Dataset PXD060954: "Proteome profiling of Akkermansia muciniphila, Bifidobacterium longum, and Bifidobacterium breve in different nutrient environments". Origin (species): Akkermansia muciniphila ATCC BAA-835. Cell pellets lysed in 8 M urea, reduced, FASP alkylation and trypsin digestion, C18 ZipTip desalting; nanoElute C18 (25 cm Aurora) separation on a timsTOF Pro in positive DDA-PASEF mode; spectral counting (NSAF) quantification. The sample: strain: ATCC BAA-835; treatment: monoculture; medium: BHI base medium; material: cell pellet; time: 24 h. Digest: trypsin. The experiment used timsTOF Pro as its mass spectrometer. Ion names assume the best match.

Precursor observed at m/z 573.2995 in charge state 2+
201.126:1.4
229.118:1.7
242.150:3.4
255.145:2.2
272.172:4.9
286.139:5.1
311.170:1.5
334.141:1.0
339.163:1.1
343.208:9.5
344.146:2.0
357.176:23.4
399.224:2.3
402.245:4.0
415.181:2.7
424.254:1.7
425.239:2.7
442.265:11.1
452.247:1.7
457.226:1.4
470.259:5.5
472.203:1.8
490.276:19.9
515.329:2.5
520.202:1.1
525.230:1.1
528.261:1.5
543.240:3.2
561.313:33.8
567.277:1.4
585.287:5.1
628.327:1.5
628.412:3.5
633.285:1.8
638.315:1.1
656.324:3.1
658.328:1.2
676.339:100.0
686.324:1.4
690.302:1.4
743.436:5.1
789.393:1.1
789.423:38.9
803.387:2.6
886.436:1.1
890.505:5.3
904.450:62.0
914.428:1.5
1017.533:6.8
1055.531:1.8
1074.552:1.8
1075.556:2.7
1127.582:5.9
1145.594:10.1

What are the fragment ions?
m/z 272.172: y2
m/z 343.208: y3
m/z 490.276: y4
m/z 561.313: y5
m/z 676.339: y6
m/z 789.423: y7
m/z 904.450: y8
m/z 1017.533: y9
m/z 1074.552: y10
m/z 242.150: b3
m/z 357.176: b4
m/z 470.259: b5
m/z 585.287: b6
m/z 656.324: b7
m/z 803.387: b8
m/z 255.145: y2-NH3
m/z 658.328: y6-H2O
m/z 886.436: y8-H2O
m/z 339.163: b4-H2O
m/z 452.247: b5-H2O
m/z 567.277: b6-H2O
m/z 638.315: b7-H2O
m/z 442.265: a5
m/z 628.327: a7
m/z 1145.594: precursor
m/z 229.118: int. ID
m/z 286.139: int. GID
m/z 334.141: int. DAF
m/z 344.146: int. DID
m/z 399.224: int. GIDI
m/z 415.181: int. DIDA
m/z 457.226: int. IDID

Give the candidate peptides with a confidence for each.
  AGIDIDAFAPR | 99%

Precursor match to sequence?
Expected m/z 573.3011; deviation -2.8 ppm.

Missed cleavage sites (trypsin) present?
None present.